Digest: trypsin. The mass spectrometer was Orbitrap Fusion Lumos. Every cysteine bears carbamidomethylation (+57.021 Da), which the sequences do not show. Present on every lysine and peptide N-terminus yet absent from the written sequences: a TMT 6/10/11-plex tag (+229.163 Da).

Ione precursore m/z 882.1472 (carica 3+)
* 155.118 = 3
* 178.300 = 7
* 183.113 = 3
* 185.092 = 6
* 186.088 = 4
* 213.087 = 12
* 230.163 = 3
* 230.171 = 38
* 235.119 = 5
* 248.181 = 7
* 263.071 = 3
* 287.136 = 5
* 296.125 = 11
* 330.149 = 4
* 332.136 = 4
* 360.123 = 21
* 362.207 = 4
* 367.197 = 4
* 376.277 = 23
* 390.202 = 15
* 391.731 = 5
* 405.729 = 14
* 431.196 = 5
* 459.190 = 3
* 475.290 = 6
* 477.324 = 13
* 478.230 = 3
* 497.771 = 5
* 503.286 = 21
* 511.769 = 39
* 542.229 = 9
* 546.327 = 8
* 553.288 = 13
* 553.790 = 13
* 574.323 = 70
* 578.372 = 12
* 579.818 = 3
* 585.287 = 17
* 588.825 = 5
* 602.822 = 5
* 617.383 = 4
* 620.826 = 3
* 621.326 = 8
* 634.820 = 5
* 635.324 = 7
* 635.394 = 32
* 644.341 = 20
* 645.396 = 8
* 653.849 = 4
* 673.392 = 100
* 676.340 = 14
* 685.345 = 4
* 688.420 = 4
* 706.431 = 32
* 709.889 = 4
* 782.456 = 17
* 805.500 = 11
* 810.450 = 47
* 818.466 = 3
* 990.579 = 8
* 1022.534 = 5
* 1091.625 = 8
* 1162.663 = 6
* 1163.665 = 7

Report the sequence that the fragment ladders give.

At charge 3+, a precursor m/z of 882.1472 gives a neutral mass of 2643.420 Da.

The y series is read from the C-terminus and starts from water plus a proton (19.018):
y1 376.277: +357.259 = K(+229.16)
y2 477.324: +101.047 = T
y3 578.372: +101.048 = T
y4 635.394: +57.022 = G
y5 706.431: +71.037 = A
y6 805.500: +99.069 = V
y8 990.579: +185.079 = a gap that fits A + N, or G + Q (order open)
y9 1091.625: +101.046 = T
y10 1162.663: +71.038 = A
Taking the last y ion from MH+ leaves 1481.76 = unidentified residues

b-ion ladder, read starting at the N-terminus, from a single proton (1.007):
b1 390.202: +389.195 = C(+57.02) with the terminal +229.16
b2 503.286: +113.084 = L/I
b3 574.323: +71.037 = A
b4 673.392: +99.069 = V
b5 810.450: +137.058 = H
b7 1022.534: +212.084 = a gap that fits D + P (order open)

Between the cleavages of b 1022.534 and y 1162.663, by the precursor mass: 460.24 = unidentified residues

These steps get as far as CLAVH<gap 212.084><gap 460.24>AT<gap 185.079>VAGTTK, leaving the gaps open. Any L could be I.

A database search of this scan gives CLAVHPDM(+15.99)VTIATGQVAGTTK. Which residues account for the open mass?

The gap of 212.084 is PD, calculated 212.080.
The gap of 460.24 is M(+15.99)VTI, calculated 460.236.
The gap of 185.079 is GQ, calculated 185.080.
The whole peptide comes to 2643.413 Da, against 2643.420 measured.

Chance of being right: 99%
Matched peaks:
376.277: y(1)
477.324: y(2)
578.372: y(3)
635.394: y(4)
706.431: y(5)
805.500: y(6)
990.579: y(8)
1091.625: y(9)
1162.663: y(10)
390.202: b(1)
503.286: b(2)
574.323: b(3)
673.392: b(4)
810.450: b(5)
405.729: b(5) 2+
1022.534: b(7)
511.769: b(7) 2+
585.287: b(8) 2+
634.820: b(9) 2+
685.345: b(10) 2+
230.163: y(2)-H2O 2+
617.383: y(4)-H2O
688.420: y(5)-H2O
676.340: b(10)-H2O 2+
362.207: a(1)
475.290: a(2)
645.396: a(4)
782.456: a(5)
185.092: PD-CO internal
186.088: GQ internal
213.087: PD internal
235.119: HP internal
263.071: DM(+15.99) internal
287.136: TGQ internal
360.123: PDM(+15.99) internal
459.190: PDM(+15.99)V internal
230.171: intact tag
635.324: b(9) 2+ iso1
1163.665: y(10) iso1